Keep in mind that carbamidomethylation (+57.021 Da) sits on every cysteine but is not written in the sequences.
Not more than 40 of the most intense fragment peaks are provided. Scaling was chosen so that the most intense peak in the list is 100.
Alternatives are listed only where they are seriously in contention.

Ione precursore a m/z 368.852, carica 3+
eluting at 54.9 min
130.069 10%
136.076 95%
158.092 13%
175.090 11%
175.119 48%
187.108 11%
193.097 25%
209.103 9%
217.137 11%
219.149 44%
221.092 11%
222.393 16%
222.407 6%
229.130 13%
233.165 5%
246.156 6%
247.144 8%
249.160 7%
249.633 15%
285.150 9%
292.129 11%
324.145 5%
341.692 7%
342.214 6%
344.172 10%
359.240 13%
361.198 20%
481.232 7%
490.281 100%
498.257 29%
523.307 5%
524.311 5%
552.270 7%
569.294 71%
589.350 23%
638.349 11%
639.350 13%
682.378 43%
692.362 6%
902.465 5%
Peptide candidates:
  MAGYLAHWR (99%)
Mods: none
Cleavages seen: 6 of 8
Precursor neutral mass: 1103.534 Da
Order taken from the database: M1-A2, G3-Y4
Fragment annotation:
130.069 10% ?
136.076 95% imm(Y)
158.092 13% y1-NH3
175.090 11% a2
175.119 48% y1
187.108 11% ?
193.097 25% GY-CO internal
209.103 9% AH internal
217.137 11% ?
219.149 44% ?
221.092 11% GY internal
222.393 16% ?
222.407 6% ?
229.130 13% ?
233.165 5% ?
246.156 6% ?
247.144 8% ?
249.160 7% ?
249.633 15% y3²⁺
285.150 9% y4²⁺
292.129 11% AGY internal
324.145 5% HW internal
341.692 7% y5²⁺
342.214 6% ?
344.172 10% y2-NH3
359.240 13% ?
361.198 20% y2
481.232 7% y3-NH3
490.281 100% ?
498.257 29% y3
523.307 5% ?
524.311 5% ?
552.270 7% y4-NH3
569.294 71% y4
589.350 23% ?
638.349 11% ?
639.350 13% ?
682.378 43% y5
692.362 6% ?
902.465 5% y7

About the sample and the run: The sample material stems from Cajanus cajan. Sample details: material: leaf. The digesting enzyme was trypsin. Instrument for these spectra: Q Exactive HF.